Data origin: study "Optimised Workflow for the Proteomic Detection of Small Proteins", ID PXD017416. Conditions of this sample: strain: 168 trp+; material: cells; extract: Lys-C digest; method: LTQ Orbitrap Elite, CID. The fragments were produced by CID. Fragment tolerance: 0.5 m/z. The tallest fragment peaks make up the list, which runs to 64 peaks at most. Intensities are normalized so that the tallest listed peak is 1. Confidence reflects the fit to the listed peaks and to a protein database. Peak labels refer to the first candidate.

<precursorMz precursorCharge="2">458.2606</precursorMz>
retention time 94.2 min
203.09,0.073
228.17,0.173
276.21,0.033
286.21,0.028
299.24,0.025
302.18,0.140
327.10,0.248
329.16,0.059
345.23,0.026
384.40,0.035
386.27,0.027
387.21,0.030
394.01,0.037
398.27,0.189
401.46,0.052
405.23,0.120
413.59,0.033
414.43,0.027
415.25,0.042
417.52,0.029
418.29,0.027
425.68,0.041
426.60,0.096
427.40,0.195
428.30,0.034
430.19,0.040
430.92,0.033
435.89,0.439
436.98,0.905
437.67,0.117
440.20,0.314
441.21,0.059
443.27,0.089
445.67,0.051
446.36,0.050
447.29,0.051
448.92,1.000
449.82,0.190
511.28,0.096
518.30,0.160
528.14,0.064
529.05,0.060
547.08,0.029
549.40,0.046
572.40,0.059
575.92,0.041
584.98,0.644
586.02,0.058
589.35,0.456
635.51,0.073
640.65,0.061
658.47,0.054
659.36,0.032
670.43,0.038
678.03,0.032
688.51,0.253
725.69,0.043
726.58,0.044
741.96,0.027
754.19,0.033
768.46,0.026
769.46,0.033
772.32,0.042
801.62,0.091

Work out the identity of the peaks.
276.21 = y2 | 405.23 = y3 | 518.30 = y4 | 589.35 = y5 | 688.51 = y6 | 801.62 = y7 | 228.17 = b2 | 327.10 = b3 | 398.27 = b4 | 511.28 = b5 | 769.46 = b7 | 387.21 = y3-H2O | 670.43 = y6-H2O | 299.24 = a3 | 448.92 = parent-H2O 2+

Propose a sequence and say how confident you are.
1. (+43.01)-ALVALEEK, 0.85

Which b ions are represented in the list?
b2, b3, b4, b5 and b7.

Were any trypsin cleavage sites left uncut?
Count: 0.

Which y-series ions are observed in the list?
y2, y3, y4, y5, y6 and y7.

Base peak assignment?
m/z 448.92 represents parent-H2O 2+, namely the whole peptide after loss of water.